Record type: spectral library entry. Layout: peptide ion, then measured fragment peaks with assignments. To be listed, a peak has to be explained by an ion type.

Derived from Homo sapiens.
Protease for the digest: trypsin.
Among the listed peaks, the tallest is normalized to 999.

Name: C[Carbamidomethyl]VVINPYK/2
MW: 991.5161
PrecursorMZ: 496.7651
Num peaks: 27
232.111 371 a2
233.112 39 a2 isotope
233.127 74 PY-CO internal
260.105 144 b2
261.123 26 PY internal
310.175 89 y2
325.184 19 INP internal
327.201 58 VIN internal
331.179 22 a3
359.174 99 b3
375.163 39 NPY internal
389.217 33 y3-H2O
407.228 809 y3
472.257 32 b4
487.760 24 parent-H2O++
488.254 60 parent-NH3++
503.260 49 y4-H2O
504.243 113 y4-NH3
521.271 461 y4
568.287 82 b5-H2O
569.276 16 b5-NH3
586.304 48 b5
617.328 48 y5-NH3
634.356 371 y5
716.401 32 y6-NH3
733.424 999 y6
832.491 144 y7
Confidence: 99%